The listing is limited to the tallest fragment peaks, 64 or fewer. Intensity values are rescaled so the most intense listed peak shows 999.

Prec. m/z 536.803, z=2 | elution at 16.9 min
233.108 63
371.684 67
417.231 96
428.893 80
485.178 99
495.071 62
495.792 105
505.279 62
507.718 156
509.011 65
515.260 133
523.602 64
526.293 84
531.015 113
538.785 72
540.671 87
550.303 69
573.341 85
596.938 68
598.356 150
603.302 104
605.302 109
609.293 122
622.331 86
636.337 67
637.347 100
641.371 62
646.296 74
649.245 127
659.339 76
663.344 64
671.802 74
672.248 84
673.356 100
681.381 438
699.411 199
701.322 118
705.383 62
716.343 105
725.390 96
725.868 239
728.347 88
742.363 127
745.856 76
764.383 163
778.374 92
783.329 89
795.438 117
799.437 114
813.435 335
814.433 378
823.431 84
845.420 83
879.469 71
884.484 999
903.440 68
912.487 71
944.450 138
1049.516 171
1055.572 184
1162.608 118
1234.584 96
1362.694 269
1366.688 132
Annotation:
m/z 598.356: b6
m/z 641.371: y7-H2O
m/z 681.381: b7-H2O
m/z 699.411: b7
m/z 795.438: b8-H2O
m/z 813.435: b8
m/z 845.420: y9
m/z 884.484: b9
Plausible peptides:
#1 KVADALTNAVA, probability 99%
Modifications: none; Elemental formula: C46H81N13O16; Theoretical neutral mass: 1071.5924 Da; Matched intensity: 29%; Protein's organism: Homo sapiens; Measured neutral mass: 1071.591 Da

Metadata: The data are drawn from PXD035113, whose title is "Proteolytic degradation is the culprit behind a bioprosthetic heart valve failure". Sample species: Homo sapiens. The protease here was trypsin. The instrument was maXis.